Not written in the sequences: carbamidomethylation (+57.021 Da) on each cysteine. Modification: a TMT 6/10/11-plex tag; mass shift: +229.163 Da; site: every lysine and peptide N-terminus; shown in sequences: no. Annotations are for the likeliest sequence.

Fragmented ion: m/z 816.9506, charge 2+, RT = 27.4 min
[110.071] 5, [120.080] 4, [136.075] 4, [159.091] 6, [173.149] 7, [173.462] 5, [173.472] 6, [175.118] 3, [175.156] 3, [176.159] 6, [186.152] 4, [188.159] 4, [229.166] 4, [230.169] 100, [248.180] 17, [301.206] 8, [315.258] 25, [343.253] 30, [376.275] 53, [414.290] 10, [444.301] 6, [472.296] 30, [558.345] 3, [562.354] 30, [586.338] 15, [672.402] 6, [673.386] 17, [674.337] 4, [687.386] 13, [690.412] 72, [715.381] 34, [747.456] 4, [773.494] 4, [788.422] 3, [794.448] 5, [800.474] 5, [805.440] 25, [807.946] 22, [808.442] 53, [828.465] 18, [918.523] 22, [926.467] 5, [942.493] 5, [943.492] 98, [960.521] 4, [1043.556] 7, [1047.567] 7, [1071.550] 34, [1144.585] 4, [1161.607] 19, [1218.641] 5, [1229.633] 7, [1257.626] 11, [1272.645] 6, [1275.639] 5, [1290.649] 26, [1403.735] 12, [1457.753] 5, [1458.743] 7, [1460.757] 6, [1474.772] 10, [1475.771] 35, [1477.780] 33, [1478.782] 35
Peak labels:
  159.09 immonium W
  230.17 whole tag
  315.26 a1
  343.25 b1
  376.28 y1
  444.30 a2
  472.30 b2
  558.35 a3
  562.35 y2
  586.34 b3
  672.40 y3-H2O
  673.39 y3-NH3
  687.39 a4
  690.41 y3
  715.38 b4
  800.47 a5
  805.44 y4
  807.95 prec-H2O++
  808.44 prec-NH3++
  828.47 b5
  918.52 y5
  926.47 b6-NH3
  943.49 b6
  1043.56 a7
  1047.57 y6
  1071.55 b7
  1144.59 y7-NH3
  1161.61 y7
  1229.63 a8
  1257.63 b8
  1272.65 y8-H2O
  1290.65 y8
Candidate: IENELDQWK (99%)
Elemental formula: C68[13C]8H119N15[15N]2O22; Calculated monoisotopic mass: 1631.8925 Da; Error: -3.6 ppm; Share of listed intensity explained: 75%; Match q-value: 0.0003; Protein: Nuclease-like protein (CTHT_0061690, G0SFD8); Observed mass: 1631.887 Da; Order taken from the database: none

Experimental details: The material is from Thermochaetoides thermophila. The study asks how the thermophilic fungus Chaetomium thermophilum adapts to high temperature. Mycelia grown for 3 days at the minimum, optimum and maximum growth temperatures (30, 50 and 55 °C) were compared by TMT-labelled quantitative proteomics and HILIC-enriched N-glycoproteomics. Experimental condition: strain: CGMCC 3.17990; material: mycelium; medium: CCM medium; time: 3 days growth; temperature: 30, 50 and 55 °C mixed in one TMT set; fraction: 11. Digestion enzyme: trypsin. For these measurements the instrument was Q Exactive Plus and fragmentation was done by HCD.